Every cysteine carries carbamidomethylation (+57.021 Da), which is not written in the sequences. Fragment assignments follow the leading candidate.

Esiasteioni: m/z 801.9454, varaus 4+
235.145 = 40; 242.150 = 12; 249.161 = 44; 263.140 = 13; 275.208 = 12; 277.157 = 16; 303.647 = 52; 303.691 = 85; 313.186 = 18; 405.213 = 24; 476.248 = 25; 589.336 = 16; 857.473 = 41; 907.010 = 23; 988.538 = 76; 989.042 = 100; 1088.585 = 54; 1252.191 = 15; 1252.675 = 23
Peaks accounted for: y2 275.208, y15 2+ 857.473, y16 2+ 907.010, y17 2+ 988.538, y19 2+ 1088.585, y23 2+ 1252.191, b2 277.157, b3 405.213, b4 476.248, b5 589.336, a2 249.161, VY-CO internal 235.145, LGA internal 242.150, VY internal 263.140, QAI internal 313.186, y17 2+ iso1 989.042
Peptide candidates: {"IYQAILGAAQTVYVLDDALRQDLAQVTKK": "90%"}
Mods: none
Calculated monoisotopic mass: 3203.7554 Da
Precursor error: -0.9 ppm
Matched intensity: 77%
Bond coverage: 10 of 28
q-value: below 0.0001
Taxon: Streptococcus mutans

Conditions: Source species: Streptococcus mutans serotype C. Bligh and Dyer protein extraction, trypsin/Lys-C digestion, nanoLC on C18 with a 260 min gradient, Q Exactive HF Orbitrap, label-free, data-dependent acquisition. Recorded for this sample: material: cytoplasmic membrane; medium: Terleckyj defined medium; genotype: wild type. The sample was digested using trypsin. Measurements were performed with Q Exactive HF as the instrument.